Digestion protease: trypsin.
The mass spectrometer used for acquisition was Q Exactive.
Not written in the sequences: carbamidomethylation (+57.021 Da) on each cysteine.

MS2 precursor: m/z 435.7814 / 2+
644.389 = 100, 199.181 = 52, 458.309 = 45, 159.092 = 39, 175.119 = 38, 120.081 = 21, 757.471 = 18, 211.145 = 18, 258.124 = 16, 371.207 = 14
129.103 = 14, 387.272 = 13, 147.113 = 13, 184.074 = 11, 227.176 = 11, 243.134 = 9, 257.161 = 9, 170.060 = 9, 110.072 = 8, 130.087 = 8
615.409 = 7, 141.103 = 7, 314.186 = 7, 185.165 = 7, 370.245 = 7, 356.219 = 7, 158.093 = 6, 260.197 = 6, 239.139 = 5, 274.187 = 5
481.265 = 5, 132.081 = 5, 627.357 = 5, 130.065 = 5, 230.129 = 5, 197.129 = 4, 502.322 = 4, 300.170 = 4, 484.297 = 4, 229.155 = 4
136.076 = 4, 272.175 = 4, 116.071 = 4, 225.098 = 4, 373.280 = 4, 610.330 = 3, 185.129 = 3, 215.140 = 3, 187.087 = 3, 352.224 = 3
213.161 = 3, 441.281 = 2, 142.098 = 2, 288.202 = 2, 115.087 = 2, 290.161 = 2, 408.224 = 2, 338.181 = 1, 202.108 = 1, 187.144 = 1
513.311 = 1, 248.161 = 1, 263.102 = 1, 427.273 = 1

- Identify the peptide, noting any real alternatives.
  #1 ILWALVR (confidence 0.99)

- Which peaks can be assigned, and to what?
  158.093 y1-17
159.092 imm(W)
175.119 y1
185.129 internal AL
185.165 internal LV-28
199.181 a2
213.161 internal LV
227.176 b2
230.129 internal WA-28
257.161 y2-17
258.124 internal WA
272.175 internal LW-28
274.187 y2
300.170 internal LW
314.186 y5-17(2+)
370.245 y3-17
371.207 internal LWA
387.272 y3
427.273 p-17(2+)
441.281 y4-17
458.309 y4
484.297 b4
627.357 y5-17
644.389 y5
757.471 y6

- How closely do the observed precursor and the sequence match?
  By calculation the m/z is 435.7816, which means an error of -0.5 ppm.